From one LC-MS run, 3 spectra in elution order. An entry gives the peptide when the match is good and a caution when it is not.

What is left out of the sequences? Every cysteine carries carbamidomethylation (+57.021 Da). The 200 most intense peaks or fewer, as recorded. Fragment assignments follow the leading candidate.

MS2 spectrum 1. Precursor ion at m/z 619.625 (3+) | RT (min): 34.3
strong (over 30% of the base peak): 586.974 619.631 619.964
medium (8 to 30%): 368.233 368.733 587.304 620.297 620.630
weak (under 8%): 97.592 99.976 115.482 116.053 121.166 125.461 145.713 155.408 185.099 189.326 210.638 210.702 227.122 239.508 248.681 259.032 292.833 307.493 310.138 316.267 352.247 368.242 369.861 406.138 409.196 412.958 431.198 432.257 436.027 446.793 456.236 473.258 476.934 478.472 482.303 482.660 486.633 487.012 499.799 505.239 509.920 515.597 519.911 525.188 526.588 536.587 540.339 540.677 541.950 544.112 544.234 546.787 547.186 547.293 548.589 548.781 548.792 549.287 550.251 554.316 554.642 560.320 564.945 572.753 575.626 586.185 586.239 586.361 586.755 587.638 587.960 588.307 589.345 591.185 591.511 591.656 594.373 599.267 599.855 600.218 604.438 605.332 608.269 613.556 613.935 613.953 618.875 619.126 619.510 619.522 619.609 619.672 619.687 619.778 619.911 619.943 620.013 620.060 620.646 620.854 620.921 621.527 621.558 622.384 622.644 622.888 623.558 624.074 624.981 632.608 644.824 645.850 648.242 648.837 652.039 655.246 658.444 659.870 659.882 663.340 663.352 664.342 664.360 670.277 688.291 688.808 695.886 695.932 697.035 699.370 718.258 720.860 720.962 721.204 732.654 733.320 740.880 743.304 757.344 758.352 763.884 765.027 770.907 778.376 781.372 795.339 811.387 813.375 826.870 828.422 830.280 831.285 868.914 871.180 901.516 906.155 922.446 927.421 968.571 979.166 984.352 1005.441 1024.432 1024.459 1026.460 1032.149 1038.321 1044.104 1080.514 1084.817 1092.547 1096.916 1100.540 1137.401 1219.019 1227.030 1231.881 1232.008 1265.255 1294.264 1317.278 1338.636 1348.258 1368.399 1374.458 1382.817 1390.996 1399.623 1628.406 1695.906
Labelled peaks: y4 482.303, y6 2+ 368.233, y9 2+ 548.792, y10 2+ 605.332, y11 2+ 648.837, b5 648.242, b11 2+ 688.291, y8-H3PO4 901.516, y9-H3PO4 2+ 499.799, y11-H3PO4 2+ 599.855, b3-H2O 406.138, b5-H3PO4 550.251, b6-H3PO4 663.352, b6-H2O 743.304, b9-H3PO4 1024.432, parent-H3PO4 3+ 586.974, parent-NH3 3+ 613.953, parent 3+ 619.631, parent-H3PO4 3+ iso1 587.304, parent-H3PO4 3+ iso2 587.638
Call: T(ph)LEHSLPPS(ph)PRPLPR, probable

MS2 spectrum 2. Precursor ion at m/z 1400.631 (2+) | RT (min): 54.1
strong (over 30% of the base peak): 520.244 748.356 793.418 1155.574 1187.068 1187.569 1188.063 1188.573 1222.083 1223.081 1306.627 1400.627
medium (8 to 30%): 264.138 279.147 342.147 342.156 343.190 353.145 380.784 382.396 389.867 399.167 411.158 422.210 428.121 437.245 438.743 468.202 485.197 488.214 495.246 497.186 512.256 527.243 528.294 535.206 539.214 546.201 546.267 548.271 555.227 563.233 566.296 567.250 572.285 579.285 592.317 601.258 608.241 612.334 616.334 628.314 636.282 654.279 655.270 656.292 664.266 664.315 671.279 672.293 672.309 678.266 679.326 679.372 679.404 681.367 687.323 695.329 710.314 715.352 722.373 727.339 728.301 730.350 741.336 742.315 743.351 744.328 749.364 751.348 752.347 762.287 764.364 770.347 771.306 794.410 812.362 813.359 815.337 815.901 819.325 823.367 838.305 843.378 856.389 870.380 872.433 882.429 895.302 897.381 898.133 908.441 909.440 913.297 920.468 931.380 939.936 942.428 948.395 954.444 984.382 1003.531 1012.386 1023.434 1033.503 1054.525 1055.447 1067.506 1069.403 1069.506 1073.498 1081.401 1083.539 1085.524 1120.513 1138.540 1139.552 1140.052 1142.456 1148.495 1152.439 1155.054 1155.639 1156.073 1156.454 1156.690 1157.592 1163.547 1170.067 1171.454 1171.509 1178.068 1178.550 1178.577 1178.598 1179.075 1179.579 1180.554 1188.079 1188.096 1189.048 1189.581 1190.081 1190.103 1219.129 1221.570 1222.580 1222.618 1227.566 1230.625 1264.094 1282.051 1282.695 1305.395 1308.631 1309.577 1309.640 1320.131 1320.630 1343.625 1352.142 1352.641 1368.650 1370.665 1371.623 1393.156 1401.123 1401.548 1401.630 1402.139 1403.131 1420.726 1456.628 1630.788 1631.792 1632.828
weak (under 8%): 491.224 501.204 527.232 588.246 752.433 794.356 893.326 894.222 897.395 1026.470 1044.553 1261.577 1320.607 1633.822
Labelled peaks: y3 437.245, y4 566.296, y5 679.372, y6 793.418, y7 908.441, y11 1306.627, y14 1630.788, y14 2+ 815.901, y21 2+ 1138.540, y22 2+ 1187.068, b3 428.121, b8 913.297, b9 1012.386, y4-H2O 548.271, y22-H2O 2+ 1178.068, y22-NH3 2+ 1178.550, y23-H3PO4 2+ 1221.570, y23-H2O 2+ 1261.577, b6-H3PO4 671.279, b7-H3PO4 728.301, b7-CH4SO 762.287, b8-H3PO4 815.337, b8-H2O 895.302, b10-H2O 1081.401, b11-H2O 1152.439, a9 984.382, parent 2+ 1400.627, int(PPM(ox)) 342.147, int(PPM(ox)G) 399.167, int(PM(ox)GSV) 488.214, y22-H2O 2+ iso1 1178.577, y22-H2O 2+ iso2 1179.075, y22-H2O 2+ iso3 1179.579, y22 2+ iso1 1187.569, y22 2+ iso2 1188.063, y22 2+ iso2 1188.079, y22 2+ iso3 1188.573, parent 2+ iso1 1401.123, parent 2+ iso2 1401.630, parent 2+ iso3 1402.139
Call: YPS(ph)PPM(ox)GSVSAPNLPTAEDNLEYVR, likely / YPSPPM(ox)GS(ph)VSAPNLPTAEDNLEYVR, unlikely

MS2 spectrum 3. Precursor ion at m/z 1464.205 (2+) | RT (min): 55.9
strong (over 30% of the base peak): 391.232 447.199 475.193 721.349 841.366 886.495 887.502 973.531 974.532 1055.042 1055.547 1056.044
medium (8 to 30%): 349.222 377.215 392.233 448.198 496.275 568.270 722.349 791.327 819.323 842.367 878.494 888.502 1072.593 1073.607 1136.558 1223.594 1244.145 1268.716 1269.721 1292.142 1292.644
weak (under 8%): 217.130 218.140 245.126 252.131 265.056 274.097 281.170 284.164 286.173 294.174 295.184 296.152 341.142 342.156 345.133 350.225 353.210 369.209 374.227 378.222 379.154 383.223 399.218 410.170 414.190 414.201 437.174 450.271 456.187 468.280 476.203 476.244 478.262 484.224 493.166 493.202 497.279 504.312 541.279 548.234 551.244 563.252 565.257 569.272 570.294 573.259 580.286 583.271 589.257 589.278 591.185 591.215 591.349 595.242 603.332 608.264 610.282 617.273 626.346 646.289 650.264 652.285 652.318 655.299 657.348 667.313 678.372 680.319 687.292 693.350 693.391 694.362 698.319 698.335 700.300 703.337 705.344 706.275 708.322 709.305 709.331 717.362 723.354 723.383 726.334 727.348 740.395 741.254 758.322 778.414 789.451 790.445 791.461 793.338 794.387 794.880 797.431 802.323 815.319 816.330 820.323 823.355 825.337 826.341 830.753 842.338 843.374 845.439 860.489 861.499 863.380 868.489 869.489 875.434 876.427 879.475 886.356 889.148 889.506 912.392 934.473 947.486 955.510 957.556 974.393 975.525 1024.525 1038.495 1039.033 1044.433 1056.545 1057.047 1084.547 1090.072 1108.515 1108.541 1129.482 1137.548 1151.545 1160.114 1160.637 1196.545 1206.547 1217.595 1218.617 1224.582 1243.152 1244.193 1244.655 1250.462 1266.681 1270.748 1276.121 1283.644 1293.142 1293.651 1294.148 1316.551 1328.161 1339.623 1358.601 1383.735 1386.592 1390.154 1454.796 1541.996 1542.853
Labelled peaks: y3 391.232, y4 504.312, y5 591.349, y7 789.451, y8 886.495, y9 973.531, y10 1072.593, y12 1268.716, y13 1383.735, y14 1454.796, y21 2+ 1055.042, y23 2+ 1160.114, y25 2+ 1292.142, b3 274.097, b4 345.133, b8 819.323, b11 1044.433, b14 1386.592, y8-H2O 868.489, y8-NH3 869.489, y9-H2O 955.510, y25-H3PO4 2+ 1243.152, y25-NH3 2+ 1283.644, b6-H2O 591.185, b7-H3PO4 608.264, b8-H3PO4 721.349, b10-H3PO4 875.434, a8 791.327, a14 1358.601, int(PF) 245.126, int(PS(ph)) 265.056, int(VVS) 286.173, int(PGAD) 341.142, int(PS(ph)PI) 475.193, int(PPTSI) 496.275, int(PGADNL) 568.270, y3 iso1 392.233, int(PPTSI) iso1 497.279, int(PGADNL) iso1 569.272, b8-H3PO4 iso1 722.349, b8-H3PO4 iso2 723.354, b8 iso1 820.323, y8 iso1 887.502, y8 iso2 888.502, y8 iso3 889.506, y9 iso1 974.532, y21 2+ iso1 1055.547, y21 2+ iso2 1056.044, y21 2+ iso3 1056.545, y12 iso1 1269.721, y25 2+ iso1 1292.644, y25 2+ iso2 1293.142, y25 2+ iso3 1293.651
Call: DSAAPS(ph)PIPGADNLSADPVVSPPTSIPFK, confident

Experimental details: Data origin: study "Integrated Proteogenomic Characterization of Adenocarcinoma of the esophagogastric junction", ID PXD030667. Material from Homo sapiens was analysed. Proteins were proteolysed with trypsin. Data were collected on autoflex.